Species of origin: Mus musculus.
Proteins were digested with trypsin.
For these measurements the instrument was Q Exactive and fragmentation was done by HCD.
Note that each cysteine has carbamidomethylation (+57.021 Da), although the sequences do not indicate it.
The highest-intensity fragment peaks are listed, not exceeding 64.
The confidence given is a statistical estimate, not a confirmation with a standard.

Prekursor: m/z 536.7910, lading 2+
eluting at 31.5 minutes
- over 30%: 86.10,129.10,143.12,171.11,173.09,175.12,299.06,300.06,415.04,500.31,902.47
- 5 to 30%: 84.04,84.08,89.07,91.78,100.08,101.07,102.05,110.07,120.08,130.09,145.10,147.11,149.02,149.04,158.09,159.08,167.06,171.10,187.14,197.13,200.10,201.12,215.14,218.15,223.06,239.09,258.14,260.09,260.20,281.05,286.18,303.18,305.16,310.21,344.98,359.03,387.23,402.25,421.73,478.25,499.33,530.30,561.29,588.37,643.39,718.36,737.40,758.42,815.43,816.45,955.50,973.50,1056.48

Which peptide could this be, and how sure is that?
VASGDLQVQR
Match confidence: near certain, 99%

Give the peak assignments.
175.12 -> y1, 303.18 -> y2, 402.25 -> y3, 530.30 -> y4, 643.39 -> y5, 758.42 -> y6, 815.43 -> y7, 902.47 -> y8, 973.50 -> y9, 171.11 -> b2, 258.14 -> b3, 158.09 -> y1-NH3, 955.50 -> y9-H2O, 478.25 -> y9-H2O++, 143.12 -> a2, 260.09 -> int. SGD, 84.04 -> imm(Q-NH3), 86.10 -> imm(L/I), 101.07 -> imm(Q)

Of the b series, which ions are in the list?
b2 and b3.